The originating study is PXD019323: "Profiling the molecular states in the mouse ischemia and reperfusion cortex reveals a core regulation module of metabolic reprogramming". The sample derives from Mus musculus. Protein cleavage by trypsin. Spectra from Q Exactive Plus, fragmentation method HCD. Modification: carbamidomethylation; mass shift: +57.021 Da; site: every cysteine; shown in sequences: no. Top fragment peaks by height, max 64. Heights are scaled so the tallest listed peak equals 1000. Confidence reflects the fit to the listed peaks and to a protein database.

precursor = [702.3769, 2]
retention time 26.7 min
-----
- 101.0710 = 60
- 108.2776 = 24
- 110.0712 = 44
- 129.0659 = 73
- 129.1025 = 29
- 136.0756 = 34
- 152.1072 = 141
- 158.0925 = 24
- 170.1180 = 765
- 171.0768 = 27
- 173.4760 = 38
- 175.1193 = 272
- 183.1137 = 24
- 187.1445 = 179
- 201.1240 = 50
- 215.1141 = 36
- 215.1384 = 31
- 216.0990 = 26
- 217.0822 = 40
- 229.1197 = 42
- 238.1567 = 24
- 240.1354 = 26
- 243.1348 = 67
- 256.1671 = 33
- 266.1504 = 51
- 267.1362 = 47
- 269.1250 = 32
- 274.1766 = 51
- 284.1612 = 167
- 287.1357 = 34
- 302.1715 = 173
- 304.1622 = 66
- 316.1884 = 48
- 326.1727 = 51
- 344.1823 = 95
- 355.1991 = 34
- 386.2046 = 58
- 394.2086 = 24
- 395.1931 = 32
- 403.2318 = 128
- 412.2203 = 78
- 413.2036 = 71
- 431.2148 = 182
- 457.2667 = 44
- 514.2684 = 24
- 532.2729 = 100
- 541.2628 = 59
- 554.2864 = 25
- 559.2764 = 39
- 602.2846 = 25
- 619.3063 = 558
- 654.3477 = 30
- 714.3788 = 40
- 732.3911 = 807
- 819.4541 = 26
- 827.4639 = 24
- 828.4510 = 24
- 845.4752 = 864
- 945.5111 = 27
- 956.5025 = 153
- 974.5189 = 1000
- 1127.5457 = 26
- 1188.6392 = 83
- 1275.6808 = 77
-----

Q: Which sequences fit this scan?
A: GASK[hydroxyisobutyryl]EILSEVER, probability 0.90

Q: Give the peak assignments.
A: 101.0710: a2, 129.0659: b2, 158.0925: y1-NH3, 175.1193: y1, 183.1137: int LS-H2O, 201.1240: int LS, 215.1384: int EI-CO, 216.0990: b3, 217.0822: int SE, 229.1197: int EV, 243.1348: int EI, 274.1766: int SK[hydroxyisobutyryl]-CO, 284.1612: int SK[hydroxyisobutyryl]-H2O, 287.1357: y2-NH3, 302.1715: int SK[hydroxyisobutyryl], 304.1622: y2, 316.1884: int K[hydroxyisobutyryl]E-CO, 326.1727: int K[hydroxyisobutyryl]E-H2O, 344.1823: int K[hydroxyisobutyryl]E, 386.2046: y3-NH3, 403.2318: y3, 412.2203: b4-H2O, 413.2036: b4-NH3, 431.2148: int SK[hydroxyisobutyryl]E, 457.2667: int K[hydroxyisobutyryl]EI, 514.2684: y4-H2O, 532.2729: y4, 541.2628: b5-H2O, 559.2764: b5, 602.2846: y5-NH3, 619.3063: y5, 654.3477: b6-H2O, 714.3788: y6-H2O, 732.3911: y6, 827.4639: y7-H2O, 828.4510: y7-NH3, 845.4752: y7, 956.5025: y8-H2O, 974.5189: y8, 1188.6392: y9, 1275.6808: y10

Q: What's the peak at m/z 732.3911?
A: You are looking at y6 at m/z 732.3911, which corresponds to the last 6 residues (LSEVER), charge 1+.

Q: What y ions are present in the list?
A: y1, y2, y3, y4, y5, y6, y7, y8, y9 and y10.